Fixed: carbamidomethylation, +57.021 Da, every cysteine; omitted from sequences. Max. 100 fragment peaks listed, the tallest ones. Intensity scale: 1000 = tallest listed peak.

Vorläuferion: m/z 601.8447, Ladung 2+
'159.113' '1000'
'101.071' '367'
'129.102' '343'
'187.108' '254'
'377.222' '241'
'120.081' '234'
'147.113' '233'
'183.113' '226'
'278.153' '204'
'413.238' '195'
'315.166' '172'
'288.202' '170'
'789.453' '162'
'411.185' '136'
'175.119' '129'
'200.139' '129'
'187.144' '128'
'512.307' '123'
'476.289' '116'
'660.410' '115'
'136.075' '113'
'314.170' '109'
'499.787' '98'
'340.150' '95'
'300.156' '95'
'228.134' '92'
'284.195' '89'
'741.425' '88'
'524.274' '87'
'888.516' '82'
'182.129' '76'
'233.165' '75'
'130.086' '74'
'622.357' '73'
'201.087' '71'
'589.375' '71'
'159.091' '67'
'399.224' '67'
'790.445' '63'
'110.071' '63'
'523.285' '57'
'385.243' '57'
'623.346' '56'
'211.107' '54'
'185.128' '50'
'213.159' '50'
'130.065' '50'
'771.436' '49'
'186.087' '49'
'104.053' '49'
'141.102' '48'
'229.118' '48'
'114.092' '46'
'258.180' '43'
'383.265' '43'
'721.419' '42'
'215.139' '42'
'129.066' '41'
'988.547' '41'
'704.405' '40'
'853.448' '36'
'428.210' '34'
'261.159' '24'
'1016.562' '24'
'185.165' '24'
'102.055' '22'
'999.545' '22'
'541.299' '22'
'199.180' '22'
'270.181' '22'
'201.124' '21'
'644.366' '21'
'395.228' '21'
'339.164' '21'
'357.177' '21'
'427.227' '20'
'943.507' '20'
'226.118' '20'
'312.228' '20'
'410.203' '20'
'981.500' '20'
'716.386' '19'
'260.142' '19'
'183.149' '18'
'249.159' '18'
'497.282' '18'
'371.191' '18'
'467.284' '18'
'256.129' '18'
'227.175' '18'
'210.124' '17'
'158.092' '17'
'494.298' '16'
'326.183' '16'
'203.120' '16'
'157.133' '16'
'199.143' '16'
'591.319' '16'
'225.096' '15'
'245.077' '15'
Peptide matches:
#1 SVQVEALVVMK (99%)
PTMs: none | Formula: C53H95N13O16S | Calculated mass: 1201.6740 Da | Share of listed intensity explained: 54% | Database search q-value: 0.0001 | Organism: Neurospora crassa
Assignments:
ion	m/z
Q immonium	101.071
E immonium	102.055
M immonium	104.053
y1-H2O	129.102
y1-NH3	130.086
y1	147.113
a2	159.113
b2	187.108
y2-H2O	260.142
y2	278.153
internal-ALV	284.195
internal-VEA	300.156
internal-LVV	312.228
internal-EAL	314.170
b3	315.166
internal-QVE-H2O	339.164
internal-QVE	357.177
y3	377.222
internal-ALVV	383.265
y7++	395.228
internal-VEAL	413.238
internal-QVEA	428.210
y4	476.289
y9-H2O++	499.787
y5	589.375
y6	660.410
y7-H2O	771.436
y7	789.453
y8	888.516
y9-NH3	999.545

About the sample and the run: The sample analysed here came from Neurospora crassa. Sample details: strain: FGSC 2489; genotype: wild type; medium: Vogel's salts, pre-grown on 2% sucrose; treatment: glucomannodextrins; dose: 2 mM; time: 2 minute. Proteolytic enzyme: trypsin. The experiment used Q Exactive as its mass spectrometer.